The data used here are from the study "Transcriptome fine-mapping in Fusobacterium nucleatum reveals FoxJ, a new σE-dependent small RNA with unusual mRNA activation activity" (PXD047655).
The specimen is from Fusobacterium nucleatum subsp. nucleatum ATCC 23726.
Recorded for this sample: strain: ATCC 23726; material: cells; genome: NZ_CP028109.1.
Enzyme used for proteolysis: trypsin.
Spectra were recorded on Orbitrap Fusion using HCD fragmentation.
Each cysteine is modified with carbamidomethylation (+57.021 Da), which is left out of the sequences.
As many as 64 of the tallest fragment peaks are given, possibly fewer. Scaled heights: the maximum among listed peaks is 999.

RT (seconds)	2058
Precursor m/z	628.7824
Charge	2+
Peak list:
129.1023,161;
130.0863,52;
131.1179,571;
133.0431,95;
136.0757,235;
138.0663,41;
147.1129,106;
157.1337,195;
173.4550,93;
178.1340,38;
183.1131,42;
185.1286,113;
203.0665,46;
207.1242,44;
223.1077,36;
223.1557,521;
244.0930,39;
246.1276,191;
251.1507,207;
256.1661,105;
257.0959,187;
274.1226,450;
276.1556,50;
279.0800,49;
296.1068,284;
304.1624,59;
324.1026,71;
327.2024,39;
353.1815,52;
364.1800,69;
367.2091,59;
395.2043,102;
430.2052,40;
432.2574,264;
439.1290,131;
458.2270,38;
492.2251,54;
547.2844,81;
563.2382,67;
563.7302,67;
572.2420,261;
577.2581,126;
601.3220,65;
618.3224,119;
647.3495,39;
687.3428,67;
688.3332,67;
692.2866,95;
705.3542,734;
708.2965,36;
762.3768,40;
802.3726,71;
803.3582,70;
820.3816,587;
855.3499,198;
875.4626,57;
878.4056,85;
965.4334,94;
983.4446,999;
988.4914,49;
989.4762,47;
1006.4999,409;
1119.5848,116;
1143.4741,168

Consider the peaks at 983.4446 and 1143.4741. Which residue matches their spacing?
Gap of 160.0295 observed, consistent with residue mass 160.0306 for cysteine (C) with carbamidomethylation.

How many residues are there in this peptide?
Residues: 10.

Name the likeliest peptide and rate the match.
{"LCYDSADREK": "confident"}

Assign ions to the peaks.
147.1129 -> y1 | 276.1556 -> y2 | 432.2574 -> y3 | 547.2844 -> y4 | 618.3224 -> y5 | 705.3542 -> y6 | 353.1815 -> y6²⁺ | 820.3816 -> y7 | 983.4446 -> y8 | 492.2251 -> y8²⁺ | 1143.4741 -> y9 | 572.2420 -> y9²⁺ | 274.1226 -> b2 | 129.1023 -> y1-H2O | 130.0863 -> y1-NH3 | 687.3428 -> y6-H2O | 688.3332 -> y6-NH3 | 802.3726 -> y7-H2O | 803.3582 -> y7-NH3 | 965.4334 -> y8-H2O | 563.2382 -> y9-H2O²⁺ | 563.7302 -> y9-NH3²⁺ | 246.1276 -> a2 | 203.0665 -> int. DS | 296.1068 -> int. CY-CO | 324.1026 -> int. CY | 430.2052 -> int. SADR | 439.1290 -> int. CYD | 133.0431 -> immonium C(cam) | 136.0757 -> immonium Y

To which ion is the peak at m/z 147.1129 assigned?
m/z 147.1129 represents y1, namely the last residue (K), charge 1+.

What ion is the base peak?
That's y8 at m/z 983.4446, in other words the last 8 residues (YDSADREK), charge 1+.

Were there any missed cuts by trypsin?
The peptide has 1, after R8.